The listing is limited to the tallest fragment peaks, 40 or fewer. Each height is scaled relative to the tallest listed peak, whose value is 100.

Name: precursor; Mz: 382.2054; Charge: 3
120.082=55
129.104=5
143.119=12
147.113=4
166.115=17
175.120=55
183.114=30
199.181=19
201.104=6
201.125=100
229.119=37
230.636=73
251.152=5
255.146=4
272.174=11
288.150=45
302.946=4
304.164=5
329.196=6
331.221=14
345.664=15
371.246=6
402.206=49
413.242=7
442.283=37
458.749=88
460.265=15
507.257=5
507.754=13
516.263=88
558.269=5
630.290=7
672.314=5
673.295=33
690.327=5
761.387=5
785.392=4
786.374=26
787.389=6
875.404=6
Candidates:
  LDILDDERR: very strong, 99%
Modifications: none | Molecular formula: C47H81N15O18 | Calculated mass: 1143.5884 Da | Mass error: +5.2 ppm | Bond coverage: 8 of 8 | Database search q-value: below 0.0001 | Observed mass: 1143.594 Da | Residues the ladder does not order: none
Assigned peaks: 166.115 is y(2)^2, 175.120 is y(1), 201.125 is a(2), 229.119 is b(2), 230.636 is y(3)^2, 288.150 is y(4)^2, 331.221 is y(2), 345.664 is y(5)^2, 402.206 is y(6)^2, 458.749 is y(7)^2, 460.265 is y(3), 507.257 is y(8)-H2O^2, 507.754 is y(8)-NH3^2, 516.263 is y(8)^2, 558.269 is y(4)-NH3, 672.314 is y(5)-H2O, 673.295 is y(5)-NH3, 690.327 is y(5), 785.392 is y(6)-H2O, 786.374 is y(6)-NH3

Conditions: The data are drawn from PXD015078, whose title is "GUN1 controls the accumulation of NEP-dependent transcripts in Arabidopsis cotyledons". The sample was sourced from Arabidopsis thaliana. Conditions of this sample: strain: Col-0; genotype: wild type; material: seedlings (cotyledons); treatment: lincomycin; time: 6 days after sowing; extract: soluble protein fraction. Digestion enzyme: trypsin. Acquisition was done on Q Exactive.